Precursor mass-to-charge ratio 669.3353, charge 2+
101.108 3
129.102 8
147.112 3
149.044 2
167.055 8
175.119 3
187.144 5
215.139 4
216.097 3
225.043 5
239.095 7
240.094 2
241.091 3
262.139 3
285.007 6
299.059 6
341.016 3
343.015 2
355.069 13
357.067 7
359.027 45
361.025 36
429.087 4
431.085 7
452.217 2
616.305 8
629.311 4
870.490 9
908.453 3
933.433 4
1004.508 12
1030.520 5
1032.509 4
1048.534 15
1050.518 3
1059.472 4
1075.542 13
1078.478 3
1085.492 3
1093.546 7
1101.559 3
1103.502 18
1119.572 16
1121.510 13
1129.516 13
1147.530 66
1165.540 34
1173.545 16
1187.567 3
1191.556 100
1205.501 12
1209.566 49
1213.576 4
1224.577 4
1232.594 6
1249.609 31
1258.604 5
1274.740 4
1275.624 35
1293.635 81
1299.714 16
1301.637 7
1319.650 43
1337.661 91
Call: no confident match
Neutral mass: 1336.656 Da

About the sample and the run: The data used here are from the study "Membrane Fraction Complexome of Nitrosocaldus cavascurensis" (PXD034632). Sample: Candidatus Nitrosocaldus cavascurensis. Sample conditions: material: cell membrane fraction; medium: freshwater medium with 1 mM ammonium chloride and 1 mM pyruvate; setting: bioreactor batch culture at 68 °C, pH 7.0; extract: n-dodecyl-beta-D-maltoside solubilized membrane proteins, blue-native PAGE gel bands. Digested with trypsin. The instrument in this experiment was Q Exactive HF. Fragments with a clear isotope pattern were recalculated as singly charged ions.